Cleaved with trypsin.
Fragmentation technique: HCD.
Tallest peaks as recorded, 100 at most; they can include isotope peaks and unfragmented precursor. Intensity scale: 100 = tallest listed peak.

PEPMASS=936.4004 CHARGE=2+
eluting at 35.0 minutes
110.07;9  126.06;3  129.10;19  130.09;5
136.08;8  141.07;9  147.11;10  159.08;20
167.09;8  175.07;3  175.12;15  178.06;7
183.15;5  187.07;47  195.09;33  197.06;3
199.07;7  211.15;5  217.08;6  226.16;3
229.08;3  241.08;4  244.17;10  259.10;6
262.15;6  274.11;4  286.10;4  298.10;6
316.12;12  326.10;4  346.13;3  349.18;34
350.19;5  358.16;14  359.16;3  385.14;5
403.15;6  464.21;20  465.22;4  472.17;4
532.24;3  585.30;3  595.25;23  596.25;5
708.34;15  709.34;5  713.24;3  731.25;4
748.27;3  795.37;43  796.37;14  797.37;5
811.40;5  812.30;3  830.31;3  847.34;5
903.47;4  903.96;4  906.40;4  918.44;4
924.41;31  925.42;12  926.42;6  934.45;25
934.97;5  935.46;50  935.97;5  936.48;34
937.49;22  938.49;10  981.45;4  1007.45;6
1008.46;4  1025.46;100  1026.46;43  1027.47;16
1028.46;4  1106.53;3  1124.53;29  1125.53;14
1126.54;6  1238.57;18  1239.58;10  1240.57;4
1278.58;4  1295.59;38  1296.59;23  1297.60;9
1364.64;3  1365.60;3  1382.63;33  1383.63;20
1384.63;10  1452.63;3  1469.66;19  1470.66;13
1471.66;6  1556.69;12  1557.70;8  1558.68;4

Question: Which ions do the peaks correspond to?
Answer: 175.12 = y1 | 262.15 = y2 | 349.18 = y3 | 464.21 = y4 | 595.25 = y5 | 708.34 = y6 | 795.37 = y7 | 924.41 = y8 | 1025.46 = y9 | 1124.53 = y10 | 1238.57 = y11 | 1295.59 = y12 | 1382.63 = y13 | 1469.66 = y14 | 1556.69 = y15 | 187.07 = b2 | 316.12 = b3 | 403.15 = b4 | 748.27 = b8 | 847.34 = b9 | 906.40 = y8-H2O | 1007.45 = y9-H2O | 1278.58 = y12-NH3 | 1365.60 = y13-NH3 | 1452.63 = y14-NH3 | 298.10 = b3-H2O | 385.14 = b4-H2O | 472.17 = b5-H2O | 731.25 = b8-NH3 | 159.08 = a2 | 175.07 = internal-SS | 199.07 = internal-ES-H2O | 217.08 = internal-ES | 350.19 = y3 M+1 | 465.22 = y4 M+1 | 596.25 = y5 M+1 | 709.34 = y6 M+1 | 796.37 = y7 M+1 | 797.37 = y7 M+2 | 925.42 = y8 M+1 | 926.42 = y8 M+2 | 1008.46 = y9-H2O M+1 | 1026.46 = y9 M+1 | 1027.47 = y9 M+2 | 1028.46 = y9 M+3 | 1125.53 = y10 M+1 | 1126.54 = y10 M+2 | 1239.58 = y11 M+1 | 1240.57 = y11 M+2 | 1296.59 = y12 M+1 | 1297.60 = y12 M+2 | 1383.63 = y13 M+1 | 1384.63 = y13 M+2 | 1470.66 = y14 M+1 | 1471.66 = y14 M+2 | 1557.70 = y15 M+1

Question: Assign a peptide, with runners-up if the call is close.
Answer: GEESSSGNVTESLMDSSR
Conf.: confident